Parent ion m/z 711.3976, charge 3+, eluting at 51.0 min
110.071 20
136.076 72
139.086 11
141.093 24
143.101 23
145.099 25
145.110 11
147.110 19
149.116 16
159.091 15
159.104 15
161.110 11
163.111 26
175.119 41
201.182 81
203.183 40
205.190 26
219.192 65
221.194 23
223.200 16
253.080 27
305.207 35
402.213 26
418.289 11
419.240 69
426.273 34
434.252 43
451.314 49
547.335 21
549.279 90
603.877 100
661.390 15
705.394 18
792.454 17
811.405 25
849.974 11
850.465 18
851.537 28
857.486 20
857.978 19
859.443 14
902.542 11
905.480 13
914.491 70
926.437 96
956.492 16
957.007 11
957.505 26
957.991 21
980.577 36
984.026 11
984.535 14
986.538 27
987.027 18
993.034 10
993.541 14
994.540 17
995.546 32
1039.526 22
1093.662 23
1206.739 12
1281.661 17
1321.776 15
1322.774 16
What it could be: {"(+304.21)-EDYVDLLEK(+304.21)PFR": 0.99}
Mods: an iTRAQ 8-plex tag on the N-terminus and an iTRAQ 8-plex tag on K9
Chemical formula: C84[13C]14H154N22[15N]2O28
Calculated monoisotopic mass: 2131.1775 Da
Share of listed intensity explained: 48%
Cleavages seen: 9 of 11
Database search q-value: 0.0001
Observed mass: 2131.171 Da
Residues the ladder does not order: Y3-V4, P10-F11
Interpreted peaks:
603.88 y(7)++
926.44 b(5)
549.28 b(2)
136.08 imm(Y)
419.24 y(3)
434.25 b(1)
175.12 y(1)
980.58 y(5)
426.27 y(4)++
851.54 y(4)
402.21 y(3)-NH3
811.41 b(4)
1093.66 y(6)
1039.53 b(6)
547.34 y(6)++
857.49 b(9)++
705.39 p-H2O+++
792.45 y(10)++
1281.66 b(8)
1322.77 y(8) isotope
1321.78 y(8)
661.39 y(8)++
1206.74 y(7)
849.97 y(11)++

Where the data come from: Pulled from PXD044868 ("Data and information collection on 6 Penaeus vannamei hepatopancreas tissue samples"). This sample is of Penaeus vannamei origin. Experimental condition: material: hepatopancreas; treatment: white spot syndrome virus infection; time: 12 h post infection. The enzyme used for digestion was trypsin. Acquisition instrument: Q Exactive HF.